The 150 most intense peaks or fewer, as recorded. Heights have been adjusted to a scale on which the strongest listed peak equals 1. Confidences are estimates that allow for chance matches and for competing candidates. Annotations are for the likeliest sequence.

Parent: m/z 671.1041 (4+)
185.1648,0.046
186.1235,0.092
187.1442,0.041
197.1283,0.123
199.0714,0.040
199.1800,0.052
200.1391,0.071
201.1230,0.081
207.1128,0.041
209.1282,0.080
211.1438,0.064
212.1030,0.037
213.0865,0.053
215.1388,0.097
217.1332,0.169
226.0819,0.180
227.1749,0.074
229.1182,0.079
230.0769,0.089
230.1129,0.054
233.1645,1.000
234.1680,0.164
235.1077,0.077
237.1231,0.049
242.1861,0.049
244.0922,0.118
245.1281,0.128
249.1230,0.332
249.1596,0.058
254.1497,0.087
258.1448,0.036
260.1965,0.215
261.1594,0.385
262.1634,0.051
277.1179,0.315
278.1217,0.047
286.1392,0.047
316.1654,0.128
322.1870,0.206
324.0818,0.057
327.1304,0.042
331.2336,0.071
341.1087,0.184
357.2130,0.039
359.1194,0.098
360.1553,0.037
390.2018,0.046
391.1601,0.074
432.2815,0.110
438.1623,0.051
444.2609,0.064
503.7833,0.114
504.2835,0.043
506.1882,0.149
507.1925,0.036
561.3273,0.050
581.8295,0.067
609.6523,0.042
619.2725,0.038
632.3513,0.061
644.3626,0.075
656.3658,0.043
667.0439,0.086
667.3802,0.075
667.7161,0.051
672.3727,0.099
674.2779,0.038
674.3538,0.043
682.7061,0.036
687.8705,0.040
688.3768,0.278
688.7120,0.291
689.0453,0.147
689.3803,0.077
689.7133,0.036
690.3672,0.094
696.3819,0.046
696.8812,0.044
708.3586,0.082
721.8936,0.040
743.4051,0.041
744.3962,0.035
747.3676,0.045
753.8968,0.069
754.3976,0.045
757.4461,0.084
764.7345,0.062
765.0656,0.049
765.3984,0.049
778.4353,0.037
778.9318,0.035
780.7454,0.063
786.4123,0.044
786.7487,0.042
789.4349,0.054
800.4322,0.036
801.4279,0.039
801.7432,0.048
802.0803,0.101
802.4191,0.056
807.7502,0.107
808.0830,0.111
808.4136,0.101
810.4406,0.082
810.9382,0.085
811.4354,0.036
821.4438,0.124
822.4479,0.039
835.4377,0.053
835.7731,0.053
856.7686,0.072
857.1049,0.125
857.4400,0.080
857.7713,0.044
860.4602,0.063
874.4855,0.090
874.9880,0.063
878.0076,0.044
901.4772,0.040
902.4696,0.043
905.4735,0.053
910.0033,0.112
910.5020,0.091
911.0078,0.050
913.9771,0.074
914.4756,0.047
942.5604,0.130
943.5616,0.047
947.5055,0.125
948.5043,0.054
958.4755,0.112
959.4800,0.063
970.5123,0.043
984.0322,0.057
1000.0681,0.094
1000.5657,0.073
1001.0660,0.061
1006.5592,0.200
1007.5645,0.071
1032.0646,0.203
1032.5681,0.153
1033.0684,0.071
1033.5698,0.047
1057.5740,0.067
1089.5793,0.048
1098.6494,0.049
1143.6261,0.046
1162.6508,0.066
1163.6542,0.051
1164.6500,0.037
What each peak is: 233.1645 [a2], 234.1680 [a2 isotope], 242.1861 [y2-H2O], 258.1448 [internal-TGV], 260.1965 [y2], 261.1594 [b2], 262.1634 [b2 isotope], 316.1654 [internal-PFA], 327.1304 [internal-NDP], 331.2336 [y3], 341.1087 [internal-END-H2O], 357.2130 [internal-KLD], 359.1194 [internal-END], 360.1553 [internal-DPF], 390.2018 [b3], 391.1601 [internal-FEN], 432.2815 [y4], 444.2609 [internal-PFAK], 503.7833 [y9++], 504.2835 [y9++ isotope], 506.1882 [internal-FEND], 507.1925 [internal-FEND isotope], 561.3273 [y5], 581.8295 [y11++], 619.2725 [b5], 632.3513 [y12++], 644.3626 [y6-CH4SO], 672.3727 [internal-PFAKLD], 687.8705 [y13-NH3++], 688.3768 [y19+++], 688.7120 [y19+++ isotope], 689.0453 [y19+++ 2nd isotope], 689.3803 [y19+++ 3rd isotope], 696.3819 [y13++], 696.8812 [y13++ isotope], 708.3586 [y6], 721.8936 [y14-CH4SO++], 753.8968 [y14++], 754.3976 [y14++ isotope], 757.4461 [y7-CH4SO], 764.7345 [y21+++], 765.0656 [y21+++ isotope], 765.3984 [y21+++ 2nd isotope], 778.4353 [y15-CH4SO++], 778.9318 [y15-CH4SO++ isotope], 801.4279 [y15-H2O++], 807.7502 [y22+++], 808.0830 [y22+++ isotope], 808.4136 [y22+++ 2nd isotope], 810.4406 [y15++], 810.9382 [y15++ isotope], 811.4354 [y15++ 2nd isotope], 821.4438 [y7], 822.4479 [y7 isotope], 856.7686 [y23+++], 857.1049 [y23+++ isotope], 857.4400 [y23+++ 2nd isotope], 857.7713 [y23+++ 3rd isotope], 874.4855 [y16++], 874.9880 [y16++ isotope], 878.0076 [y17-CH4SO++], 910.0033 [y17++], 910.5020 [y17++ isotope], 911.0078 [y17++ 2nd isotope], 942.5604 [y9-CH4SO], 943.5616 [y9-CH4SO isotope], 1000.0681 [y19-CH4SO++], 1000.5657 [y19-CH4SO++ isotope], 1001.0660 [y19-CH4SO++ 2nd isotope], 1006.5592 [y9], 1007.5645 [y9 isotope], 1032.0646 [y19++], 1032.5681 [y19++ isotope], 1033.0684 [y19++ 2nd isotope], 1033.5698 [y19++ 3rd isotope], 1057.5740 [y20-CH4SO++], 1089.5793 [y20++], 1098.6494 [y11-CH4SO], 1162.6508 [y11], 1163.6542 [y11 isotope], 1164.6500 [y11 2nd isotope]
What it could be:
1) IFENDPFAKLDQTGVGKLM[Oxidation]ETAIK (99%)
Modified residues: oxidation on M19; Theoretical neutral mass: 2680.3782 Da; Protein match: Pyruvate, phosphate dikinase (ppdK, A0AAQ2UFV3); Location: 798-821; Residues the ladder does not order: P6-F7, G14-V15, G16-K17, I23-K24

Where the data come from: Source species: Roseburia intestinalis L1-82. The sample: strain: L1-82; genome: PRJNA30005; medium: YCFA with 0.5% glucose; time: mid-exponential phase. Enzyme: trypsin. Instrument = Q Exactive; fragmentation = HCD.